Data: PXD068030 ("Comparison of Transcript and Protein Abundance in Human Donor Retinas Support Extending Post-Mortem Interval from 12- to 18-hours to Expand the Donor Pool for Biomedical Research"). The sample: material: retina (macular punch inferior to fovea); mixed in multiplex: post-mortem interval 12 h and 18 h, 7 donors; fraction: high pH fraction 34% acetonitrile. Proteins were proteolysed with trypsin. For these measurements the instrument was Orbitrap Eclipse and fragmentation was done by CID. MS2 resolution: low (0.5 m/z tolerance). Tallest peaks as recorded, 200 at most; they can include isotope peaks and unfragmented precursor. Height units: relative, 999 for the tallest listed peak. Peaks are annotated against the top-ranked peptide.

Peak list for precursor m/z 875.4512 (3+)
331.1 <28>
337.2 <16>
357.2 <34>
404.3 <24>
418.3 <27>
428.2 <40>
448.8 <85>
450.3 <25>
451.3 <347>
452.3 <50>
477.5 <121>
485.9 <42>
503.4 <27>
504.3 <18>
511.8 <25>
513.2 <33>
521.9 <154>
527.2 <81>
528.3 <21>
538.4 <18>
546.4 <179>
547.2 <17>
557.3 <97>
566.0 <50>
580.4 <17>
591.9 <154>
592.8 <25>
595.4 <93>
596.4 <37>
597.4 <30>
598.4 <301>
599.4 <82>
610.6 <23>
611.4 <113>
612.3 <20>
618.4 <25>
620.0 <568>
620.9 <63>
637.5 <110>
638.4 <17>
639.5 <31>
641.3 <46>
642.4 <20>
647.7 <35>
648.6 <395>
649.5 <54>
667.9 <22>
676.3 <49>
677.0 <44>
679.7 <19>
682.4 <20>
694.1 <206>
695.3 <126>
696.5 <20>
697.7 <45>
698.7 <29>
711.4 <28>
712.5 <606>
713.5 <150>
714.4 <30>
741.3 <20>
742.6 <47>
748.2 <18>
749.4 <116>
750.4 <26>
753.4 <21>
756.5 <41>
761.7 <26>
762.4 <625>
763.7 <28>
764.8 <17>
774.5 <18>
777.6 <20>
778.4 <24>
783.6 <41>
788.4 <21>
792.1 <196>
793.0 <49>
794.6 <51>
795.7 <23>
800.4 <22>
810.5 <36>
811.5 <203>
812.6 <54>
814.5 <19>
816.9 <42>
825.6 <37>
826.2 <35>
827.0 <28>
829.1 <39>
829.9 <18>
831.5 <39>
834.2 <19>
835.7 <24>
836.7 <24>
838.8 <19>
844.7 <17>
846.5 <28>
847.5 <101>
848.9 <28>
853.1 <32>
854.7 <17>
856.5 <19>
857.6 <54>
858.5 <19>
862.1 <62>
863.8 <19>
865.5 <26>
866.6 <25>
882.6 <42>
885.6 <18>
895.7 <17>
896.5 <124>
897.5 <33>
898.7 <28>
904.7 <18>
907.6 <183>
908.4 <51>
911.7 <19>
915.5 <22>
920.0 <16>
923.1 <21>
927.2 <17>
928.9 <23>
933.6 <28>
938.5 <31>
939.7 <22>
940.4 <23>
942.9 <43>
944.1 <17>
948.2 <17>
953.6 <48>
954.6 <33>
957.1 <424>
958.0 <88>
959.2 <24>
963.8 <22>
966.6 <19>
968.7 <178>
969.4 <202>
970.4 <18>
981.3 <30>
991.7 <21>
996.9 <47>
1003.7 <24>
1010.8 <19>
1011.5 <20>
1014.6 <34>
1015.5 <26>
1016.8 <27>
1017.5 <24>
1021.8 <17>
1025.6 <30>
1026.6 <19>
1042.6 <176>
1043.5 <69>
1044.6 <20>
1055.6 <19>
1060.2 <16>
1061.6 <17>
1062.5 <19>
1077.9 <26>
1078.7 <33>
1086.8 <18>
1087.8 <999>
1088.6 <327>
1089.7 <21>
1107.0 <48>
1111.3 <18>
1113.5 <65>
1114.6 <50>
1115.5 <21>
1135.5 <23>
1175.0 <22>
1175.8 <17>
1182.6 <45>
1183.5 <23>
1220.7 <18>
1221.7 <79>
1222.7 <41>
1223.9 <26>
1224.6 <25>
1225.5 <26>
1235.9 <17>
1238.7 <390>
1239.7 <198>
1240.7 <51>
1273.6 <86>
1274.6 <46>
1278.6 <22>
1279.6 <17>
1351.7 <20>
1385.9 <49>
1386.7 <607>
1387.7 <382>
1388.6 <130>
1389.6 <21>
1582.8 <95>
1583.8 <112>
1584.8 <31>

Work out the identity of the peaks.
451.3,y_1+ +K(tmtpro)
598.4,y_2+ +F
712.5,y_3+ +N
811.5,y_4+ +V
882.6,y_5+ +A
1042.6,y_6+ +C(cam)
521.9,y_6++
1238.7,y_8+ +PV
620.0,y_8++
938.5,y_13++
404.3,b_1+ +(tmtpro)-V
503.4,b_2+ +V
618.4,b_3+ +D
749.4,b_4+ +M
896.5,b_5+ +F
448.8,b_5++
953.6,b_6+ +G
477.5,b_6++
1113.5,b_7+ +C(cam)
557.3,b_7++
1273.6,b_8+ +C(cam)
637.5,b_8++
1386.7,b_9+ +L
694.1,b_9++
1582.8,b_11+ +PV
792.1,b_11++
907.6,b_13++ +C(cam)A
957.1,b_14++ +V
1087.8,b_16++ +NF
452.3,y_1+ isotope
599.4,y_2+ isotope
713.5,y_3+ isotope
750.4,b_4+ isotope
812.6,y_4+ isotope
897.5,b_5+ isotope
954.6,b_6+ isotope
1043.5,y_6+ isotope
1114.6,b_7+ isotope
1239.7,y_8+ isotope
1274.6,b_8+ isotope
1387.7,b_9+ isotope
1583.8,b_11+ isotope

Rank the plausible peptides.
(tmtpro)-VVDMFGC(cam)C(cam)LPVC(cam)AVNFK(tmtpro), probability 99%

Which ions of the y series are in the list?
y1, y2, y3, y4, y5, y6, y8 and y13.

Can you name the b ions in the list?
b1, b2, b3, b4, b5, b6, b7, b8, b9, b11, b13, b14 and b16.

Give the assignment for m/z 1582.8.
Assignment for m/z 1582.8: b_11+, i.e. the first 11 residues (VVDMFGCCLPV), charge 1+.

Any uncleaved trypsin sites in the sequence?
No, none.